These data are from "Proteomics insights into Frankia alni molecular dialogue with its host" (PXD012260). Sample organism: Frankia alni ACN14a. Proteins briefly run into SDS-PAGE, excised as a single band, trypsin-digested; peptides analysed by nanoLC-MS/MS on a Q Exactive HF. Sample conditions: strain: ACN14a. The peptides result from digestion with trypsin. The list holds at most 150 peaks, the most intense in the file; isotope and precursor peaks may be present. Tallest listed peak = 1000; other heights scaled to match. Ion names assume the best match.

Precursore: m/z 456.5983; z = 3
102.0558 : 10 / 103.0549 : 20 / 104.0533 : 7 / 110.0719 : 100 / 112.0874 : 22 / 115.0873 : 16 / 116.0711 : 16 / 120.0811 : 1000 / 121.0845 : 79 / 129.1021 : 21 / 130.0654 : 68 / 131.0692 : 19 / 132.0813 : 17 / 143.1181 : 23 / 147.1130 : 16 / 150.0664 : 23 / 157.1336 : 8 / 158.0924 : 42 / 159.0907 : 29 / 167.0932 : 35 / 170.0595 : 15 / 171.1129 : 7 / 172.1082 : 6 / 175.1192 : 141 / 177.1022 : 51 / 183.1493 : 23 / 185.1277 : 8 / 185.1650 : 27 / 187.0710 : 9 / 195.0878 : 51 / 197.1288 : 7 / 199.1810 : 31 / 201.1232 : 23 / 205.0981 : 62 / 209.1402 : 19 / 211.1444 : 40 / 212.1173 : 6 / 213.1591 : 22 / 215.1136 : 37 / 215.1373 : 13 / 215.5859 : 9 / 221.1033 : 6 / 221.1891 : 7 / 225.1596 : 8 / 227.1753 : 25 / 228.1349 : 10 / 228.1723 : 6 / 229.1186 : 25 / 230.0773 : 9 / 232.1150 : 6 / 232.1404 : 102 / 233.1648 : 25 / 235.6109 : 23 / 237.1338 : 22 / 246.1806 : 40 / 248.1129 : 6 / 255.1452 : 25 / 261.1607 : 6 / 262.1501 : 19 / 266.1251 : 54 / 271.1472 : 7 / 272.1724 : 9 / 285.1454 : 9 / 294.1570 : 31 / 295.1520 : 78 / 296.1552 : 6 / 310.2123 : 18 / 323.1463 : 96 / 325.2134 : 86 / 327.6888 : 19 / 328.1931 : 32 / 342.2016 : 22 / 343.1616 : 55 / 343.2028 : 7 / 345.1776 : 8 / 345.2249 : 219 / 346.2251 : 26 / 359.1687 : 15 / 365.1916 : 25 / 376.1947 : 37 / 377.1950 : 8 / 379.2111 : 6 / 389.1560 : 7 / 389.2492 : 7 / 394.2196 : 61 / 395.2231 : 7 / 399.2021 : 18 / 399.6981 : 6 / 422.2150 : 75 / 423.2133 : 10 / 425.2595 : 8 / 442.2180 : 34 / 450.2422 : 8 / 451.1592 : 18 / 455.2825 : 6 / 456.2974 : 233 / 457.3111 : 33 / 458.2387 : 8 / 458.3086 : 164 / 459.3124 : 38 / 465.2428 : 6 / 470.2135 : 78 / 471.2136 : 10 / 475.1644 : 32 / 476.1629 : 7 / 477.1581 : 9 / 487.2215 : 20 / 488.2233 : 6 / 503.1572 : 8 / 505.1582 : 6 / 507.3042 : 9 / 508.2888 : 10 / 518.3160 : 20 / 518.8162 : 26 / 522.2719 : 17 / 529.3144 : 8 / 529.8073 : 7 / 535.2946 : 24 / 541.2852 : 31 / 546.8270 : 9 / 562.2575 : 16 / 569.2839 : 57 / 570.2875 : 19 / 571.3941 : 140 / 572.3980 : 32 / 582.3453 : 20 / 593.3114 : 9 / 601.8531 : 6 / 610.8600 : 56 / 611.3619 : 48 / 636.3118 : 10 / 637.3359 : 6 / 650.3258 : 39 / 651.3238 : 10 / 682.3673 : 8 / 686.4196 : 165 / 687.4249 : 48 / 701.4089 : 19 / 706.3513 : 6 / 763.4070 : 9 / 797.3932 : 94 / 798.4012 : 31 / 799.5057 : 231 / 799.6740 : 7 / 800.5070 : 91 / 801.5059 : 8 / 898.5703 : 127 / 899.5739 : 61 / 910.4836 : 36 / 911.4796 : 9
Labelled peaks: 175.12 [y(1) +R], 232.14 [y(2) +G], 345.22 [y(3) +L], 458.31 [y(4) +L], 571.39 [y(5) +I], 686.42 [y(6) +D], 799.51 [y(7) +I], 898.57 [y(8) +V], 518.32 [y(9)^2 +H], 546.83 [y(10)^2 +G], 582.35 [y(11)^2 +A], 610.86 [y(12)^2 +G], 205.10 [b(2) +FG], 470.21 [b(5) +AGH], 235.61 [b(5)^2], 569.28 [b(6) +V], 285.15 [b(6)^2], 682.37 [b(7) +I], 797.39 [b(8) +D], 399.20 [b(8)^2], 910.48 [b(9) +I], 158.09 [y(1)-NH3], 215.11 [y(2)-NH3], 601.85 [y(12)-H2O^2], 177.10 [a(2)], 442.22 [a(5)], 541.29 [a(6)], 143.12 [internal LG-CO], 167.09 [internal GH-CO], 171.11 [internal LG], 185.17 [internal VI-CO], 195.09 [internal GH], 199.18 [internal IL-CO], 201.12 [internal ID-CO], 209.14 [internal HV-CO], 213.16 [internal VI], 227.18 [internal IL], 229.12 [internal ID], 237.13 [internal HV], 266.13 [internal AGH], 294.16 [internal GHV], 323.15 [internal GAGH], 342.20 [internal IDI], 365.19 [internal AGHV], 465.24 [internal HVID], 110.07 [immonium H], 112.09 [immonium R-NH3], 120.08 [immonium F], 121.08 [immonium F 13C], 343.20 [internal IDI 13C], 346.23 [y(3) 13C], 459.31 [y(4) 13C], 471.21 [b(5) 13C], 570.29 [b(6) 13C], 572.40 [y(5) 13C], 611.36 [y(12)^2 13C], 687.42 [y(6) 13C], 798.40 [b(8) 13C], 800.51 [y(7) 13C], 801.51 [y(7) 13C2], 899.57 [y(8) 13C], 911.48 [b(9) 13C]
First choice: FGAGHVIDILLGR
Certainty: 0.99
Other possibilities: none
Modifications: none; Molecular formula: C63H102N18O16; Calculated monoisotopic mass: 1366.7721 Da; Matched intensity: 70%; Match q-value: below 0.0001; Protein's organism: Frankia alni; Precursor neutral mass: 1366.773 Da; Residues whose order the peaks leave open: none